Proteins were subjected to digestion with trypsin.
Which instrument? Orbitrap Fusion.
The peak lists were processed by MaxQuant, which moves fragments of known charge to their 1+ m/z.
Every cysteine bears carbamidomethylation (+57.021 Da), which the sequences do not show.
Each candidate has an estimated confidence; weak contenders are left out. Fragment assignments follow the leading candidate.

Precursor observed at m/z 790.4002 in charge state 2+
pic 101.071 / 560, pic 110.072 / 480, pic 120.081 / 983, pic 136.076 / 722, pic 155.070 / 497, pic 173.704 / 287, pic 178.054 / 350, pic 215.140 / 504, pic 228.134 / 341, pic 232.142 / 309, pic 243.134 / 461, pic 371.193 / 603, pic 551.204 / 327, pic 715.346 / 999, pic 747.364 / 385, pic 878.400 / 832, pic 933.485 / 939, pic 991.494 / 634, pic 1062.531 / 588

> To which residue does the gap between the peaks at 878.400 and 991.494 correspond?
Taking the difference yields 113.094, in agreement with leucine or isoleucine (L/I), residue mass 113.084.

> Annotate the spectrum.
* 232.142 = y2 +GR
* 715.346 = y6
* 878.400 = y7 +Y
* 991.494 = y8 +L
* 1062.531 = y9 +A
* 243.134 = b2 +IE
* 371.193 = b3 +Q
* 215.140 = a2
* 101.071 = imm(Q)
* 120.081 = imm(F)
* 136.076 = imm(Y)

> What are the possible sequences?
IEQFALYPWAEGR
Confidence: secure, 99%

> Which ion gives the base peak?
What appears at m/z 715.346 is y6, namely the last 6 residues (PWAEGR), charge 1+.

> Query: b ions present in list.
b2 and b3.